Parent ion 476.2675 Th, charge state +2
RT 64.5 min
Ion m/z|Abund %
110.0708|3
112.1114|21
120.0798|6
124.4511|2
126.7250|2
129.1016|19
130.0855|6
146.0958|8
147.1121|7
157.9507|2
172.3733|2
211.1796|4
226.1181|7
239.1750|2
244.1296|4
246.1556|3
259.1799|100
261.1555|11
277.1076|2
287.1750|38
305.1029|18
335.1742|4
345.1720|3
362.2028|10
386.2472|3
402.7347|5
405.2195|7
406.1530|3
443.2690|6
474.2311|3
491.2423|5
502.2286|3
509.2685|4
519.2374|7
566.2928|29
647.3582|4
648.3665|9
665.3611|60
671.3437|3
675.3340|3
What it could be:
1) [+26.0157]-FLVGFTNK [moderate, 75%]
2) another sequence or form [very low, 25%]
Measured neutral mass: 950.520 Da
Matched peaks: imm F 120.0798; y1-H2O 129.1016; y1-NH3 130.0855; a1 146.0958; y1 147.1121; y2-NH3 244.1296; a2 259.1799; y2 261.1555; b2 287.1750; y3 362.2028; b3 386.2472; b4 443.2690; y4 509.2685; y5 566.2928; y6 665.3611

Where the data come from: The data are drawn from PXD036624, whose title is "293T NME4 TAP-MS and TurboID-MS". Sampled organism(s): Homo sapiens. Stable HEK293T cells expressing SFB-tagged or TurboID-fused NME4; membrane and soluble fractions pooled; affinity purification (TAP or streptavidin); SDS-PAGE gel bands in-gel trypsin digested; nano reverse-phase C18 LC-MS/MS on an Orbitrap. Sample details: strain: HEK293T; material: cells; treatment: bait: NME4. The proteins underwent trypsin digestion. Data were collected with HCD fragmentation on Q Exactive HF.